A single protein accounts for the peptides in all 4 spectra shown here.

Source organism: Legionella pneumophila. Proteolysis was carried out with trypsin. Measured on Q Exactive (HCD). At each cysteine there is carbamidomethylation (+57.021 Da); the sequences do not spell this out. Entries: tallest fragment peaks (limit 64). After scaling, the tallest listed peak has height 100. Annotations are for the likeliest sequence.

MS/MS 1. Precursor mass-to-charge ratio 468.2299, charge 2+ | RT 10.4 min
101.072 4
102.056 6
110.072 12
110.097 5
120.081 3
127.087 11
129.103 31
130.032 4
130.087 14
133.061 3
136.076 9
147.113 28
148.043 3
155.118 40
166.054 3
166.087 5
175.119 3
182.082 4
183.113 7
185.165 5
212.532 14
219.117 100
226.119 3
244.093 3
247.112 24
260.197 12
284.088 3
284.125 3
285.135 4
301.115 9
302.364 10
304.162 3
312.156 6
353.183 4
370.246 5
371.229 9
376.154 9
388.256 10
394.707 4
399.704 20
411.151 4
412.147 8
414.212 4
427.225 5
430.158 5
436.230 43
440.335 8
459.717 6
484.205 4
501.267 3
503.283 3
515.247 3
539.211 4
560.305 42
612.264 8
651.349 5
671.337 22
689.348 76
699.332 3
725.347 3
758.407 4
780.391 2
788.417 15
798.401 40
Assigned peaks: 147.113 [y1+], 260.197 [y2+], 388.256 [y3+], 503.283 [y4+], 560.305 [y5+], 689.348 [y6+], 788.417 [y7+], 247.112 [b2+], 376.154 [b3+], 129.103 [y1-H2O+], 130.087 [y1-NH3+], 370.246 [y3-H2O+], 371.229 [y3-NH3+], 671.337 [y6-H2O+], 183.113 [b2-CH4SO+], 312.156 [b3-CH4SO+], 484.205 [b5-CH4SO+], 612.264 [b6-CH4SO+], 725.347 [b7-CH4SO+], 219.117 [a2+], 436.230 [prec-CH4SO++], 459.717 [prec-NH3++], 244.093 [internal-DQ], 301.115 [internal-GDQ], 430.158 [internal-EGDQ], 101.072 [immonium Q], 102.056 [immonium E]
Hits:
1) M[Oxidation]VEGDQLK [99%]

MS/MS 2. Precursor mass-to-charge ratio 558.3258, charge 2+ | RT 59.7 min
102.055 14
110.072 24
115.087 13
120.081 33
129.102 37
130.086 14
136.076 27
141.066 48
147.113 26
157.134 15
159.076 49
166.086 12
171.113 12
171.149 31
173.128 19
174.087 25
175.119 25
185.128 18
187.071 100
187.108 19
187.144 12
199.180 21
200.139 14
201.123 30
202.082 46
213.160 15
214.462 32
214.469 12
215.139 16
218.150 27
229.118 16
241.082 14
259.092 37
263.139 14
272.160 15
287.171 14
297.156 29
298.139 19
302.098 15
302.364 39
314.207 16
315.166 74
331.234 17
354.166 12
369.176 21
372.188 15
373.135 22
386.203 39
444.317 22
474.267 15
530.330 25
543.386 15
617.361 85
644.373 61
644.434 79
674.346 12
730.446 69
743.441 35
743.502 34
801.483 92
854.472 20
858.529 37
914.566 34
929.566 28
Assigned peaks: 147.113 [y1+], 530.330 [y6+], 617.361 [y7+], 730.446 [y8+], 801.483 [y9+], 914.566 [y10+], 202.082 [b2+], 315.166 [b3+], 386.203 [b4+], 129.102 [y1-H2O+], 130.086 [y1-NH3+], 297.156 [b3-H2O+], 298.139 [b3-NH3+], 369.176 [b4-NH3+], 174.087 [a2+], 287.171 [a3+], 272.160 [internal-SLA]
Hits:
1) NSLAISGGAVVK [99%]

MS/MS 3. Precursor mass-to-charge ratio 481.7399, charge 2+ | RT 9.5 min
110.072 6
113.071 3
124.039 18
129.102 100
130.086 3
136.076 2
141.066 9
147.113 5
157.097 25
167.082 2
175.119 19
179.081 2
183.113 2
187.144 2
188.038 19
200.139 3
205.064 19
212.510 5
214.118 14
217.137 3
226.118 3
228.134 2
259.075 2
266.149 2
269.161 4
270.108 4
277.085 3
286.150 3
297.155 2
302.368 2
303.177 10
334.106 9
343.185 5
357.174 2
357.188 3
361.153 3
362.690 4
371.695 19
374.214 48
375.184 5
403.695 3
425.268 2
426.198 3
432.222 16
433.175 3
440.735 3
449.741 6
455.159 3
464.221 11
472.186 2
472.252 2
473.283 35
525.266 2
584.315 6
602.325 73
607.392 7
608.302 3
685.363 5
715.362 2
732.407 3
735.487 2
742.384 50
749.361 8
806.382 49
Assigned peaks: 175.119 [y1+], 303.177 [y2+], 374.214 [y3+], 473.283 [y4+], 602.325 [y5+], 749.361 [y6+], 375.184 [y6++], 806.382 [y7+], 403.695 [y7++], 157.097 [b2+], 214.118 [b3+], 361.153 [b4+], 286.150 [y2-NH3+], 357.188 [y3-NH3+], 584.315 [y5-H2O+], 685.363 [y6-CH4SO+], 343.185 [y6-CH4SO++], 742.384 [y7-CH4SO+], 371.695 [y7-CH4SO++], 297.155 [b4-CH4SO+], 426.198 [b5-CH4SO+], 472.186 [b5-H2O+], 525.266 [b6-CH4SO+], 129.102 [a2+], 449.741 [prec-CH4SO++], 205.064 [internal-GM[Oxidation]], 259.075 [internal-M[Oxidation]E-H2O], 277.085 [internal-M[Oxidation]E], 334.106 [internal-GM[Oxidation]E], 433.175 [internal-VGM[Oxidation]E]
Hits:
1) GVGM[Oxidation]EVAQR [99%]

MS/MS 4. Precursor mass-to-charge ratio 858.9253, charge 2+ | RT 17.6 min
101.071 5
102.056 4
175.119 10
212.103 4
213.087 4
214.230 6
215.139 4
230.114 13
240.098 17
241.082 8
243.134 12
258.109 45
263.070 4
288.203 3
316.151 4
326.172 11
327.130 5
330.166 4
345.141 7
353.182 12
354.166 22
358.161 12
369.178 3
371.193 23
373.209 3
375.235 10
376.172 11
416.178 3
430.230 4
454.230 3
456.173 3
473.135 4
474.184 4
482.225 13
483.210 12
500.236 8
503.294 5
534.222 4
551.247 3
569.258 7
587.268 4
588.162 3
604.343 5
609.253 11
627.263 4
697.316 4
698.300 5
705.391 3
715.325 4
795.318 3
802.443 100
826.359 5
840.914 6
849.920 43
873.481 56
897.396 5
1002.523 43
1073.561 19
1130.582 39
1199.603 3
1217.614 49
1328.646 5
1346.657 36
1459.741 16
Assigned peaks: 175.119 [y1+], 288.203 [y2+], 375.235 [y3+], 503.294 [y4+], 604.343 [y5+], 705.391 [y6+], 802.443 [y7+], 873.481 [y8+], 1002.523 [y9+], 1073.561 [y10+], 1130.582 [y11+], 1217.614 [y12+], 1346.657 [y13+], 1459.741 [y14+], 258.109 [b2+], 371.193 [b3+], 500.236 [b4+], 587.268 [b5+], 715.325 [b7+], 1199.603 [y12-H2O+], 1328.646 [y13-H2O+], 240.098 [b2-H2O+], 241.082 [b2-NH3+], 353.182 [b3-H2O+], 354.166 [b3-NH3+], 482.225 [b4-H2O+], 483.210 [b4-NH3+], 569.258 [b5-H2O+], 627.263 [b6-NH3+], 697.316 [b7-H2O+], 698.300 [b7-NH3+], 826.359 [b8-H2O+], 897.396 [b9-H2O+], 101.071 [a1+], 230.114 [a2+], 849.920 [prec-H2O++], 215.139 [internal-EI-CO], 243.134 [internal-EI], 330.166 [internal-IES], 345.141 [internal-ESGA], 369.178 [internal-AEAP], 430.230 [internal-TQSI], 102.056 [immonium E]
Hits:
1) QEIESGAEAPTTQSIR [99%]

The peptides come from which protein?
Type 4 apparatus protein DotY (dotY, Q5ZYR7).

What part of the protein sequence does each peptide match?
MVEGDQLK (125-132), NSLAISGGAVVK (145-156), GVGMEVAQR (190-198), QEIESGAEAPTTQSIR (215-230).

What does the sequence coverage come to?
Of the 230 residues in the protein, the peptides cover 45, or 20%.